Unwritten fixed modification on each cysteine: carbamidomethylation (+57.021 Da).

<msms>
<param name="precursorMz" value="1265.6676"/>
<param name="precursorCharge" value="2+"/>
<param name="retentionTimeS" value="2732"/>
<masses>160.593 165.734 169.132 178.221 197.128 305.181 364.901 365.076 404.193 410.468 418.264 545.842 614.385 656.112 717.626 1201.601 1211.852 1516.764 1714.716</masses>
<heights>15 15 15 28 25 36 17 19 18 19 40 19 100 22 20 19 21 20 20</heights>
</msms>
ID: KYWNVAGSLYFFGQAAIPVITGK (weak, 60%)
Measured neutral mass: 2529.321 Da
Fragment annotation:
614.39	y6
418.26	y4
305.18	y3
404.19	int FGQA

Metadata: Sample from Flavobacterium johnsoniae UW101. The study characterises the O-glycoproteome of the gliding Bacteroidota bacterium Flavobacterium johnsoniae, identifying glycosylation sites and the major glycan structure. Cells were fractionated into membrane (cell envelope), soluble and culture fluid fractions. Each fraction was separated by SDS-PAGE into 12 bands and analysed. Conditions of this sample: strain: UW101; material: soluble fraction; extract: SDS-PAGE gel bands, trypsin digest. Digestion: trypsin. MS instrument: Orbitrap Fusion Lumos.